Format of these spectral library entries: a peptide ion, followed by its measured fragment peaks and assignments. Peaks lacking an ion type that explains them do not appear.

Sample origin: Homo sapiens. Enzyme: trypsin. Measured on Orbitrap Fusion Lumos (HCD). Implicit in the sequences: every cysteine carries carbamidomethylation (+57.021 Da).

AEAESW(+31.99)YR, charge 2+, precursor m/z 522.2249
136.08 14 Y immonium
173.09 58 a2
175.12 15 y1
183.08 3 b2-H2O
201.09 53 b2
244.13 3 a3
272.12 9 b3
321.16 4 y2-NH3
338.18 23 y2
538.24 3 y3-H2O
556.25 6 y3
625.28 12 y4-H2O
643.29 40 y4
754.32 8 y5-H2O
772.33 30 y5
825.36 15 y6-H2O
843.37 100 y6
954.40 6 y7-H2O
972.41 5 y7
Confidence in the match: 0.90

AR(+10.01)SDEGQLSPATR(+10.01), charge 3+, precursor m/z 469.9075
185.13 17 y1
201.12 13 internal LS
227.64 26 y4++
256.13 7 internal SPA
286.18 5 y2
313.64 5 b6++
357.21 13 y3
377.67 5 b7++
440.21 17 b4
454.27 100 y4
541.30 55 y5
569.26 17 b5
626.28 23 b6
654.38 28 y6
726.34 16 a7
754.34 77 b7
867.42 12 b8
Confidence in the match: 0.99

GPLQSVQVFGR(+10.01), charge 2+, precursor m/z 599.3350
120.08 11 F immonium
127.09 29 a2
155.08 44 b2
185.13 9 y1
240.17 5 a3
242.15 10 y2
250.15 8 b3-H2O
268.17 17 b3
339.20 6 internal PLQ
389.22 13 y3
396.23 9 b4
456.75 6 y8-H2O++
488.29 18 y4
616.34 30 y5
715.41 26 y6
802.45 100 y7
913.48 20 y8-NH3
930.50 63 y8
1043.59 34 y9
Confidence in the match: 0.99

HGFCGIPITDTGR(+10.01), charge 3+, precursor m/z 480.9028
110.07 9 H immonium
120.08 25 F immonium
185.13 12 y1
195.09 9 b2
242.15 7 y2
342.16 7 b3
343.20 37 y3
385.21 28 y7++
458.22 10 y4
502.19 7 b4
531.21 8 a5
559.21 49 b5
559.27 57 y5
644.30 29 a6
672.30 31 b6
751.39 8 y7-H2O
769.41 100 y7
Confidence in the match: 0.99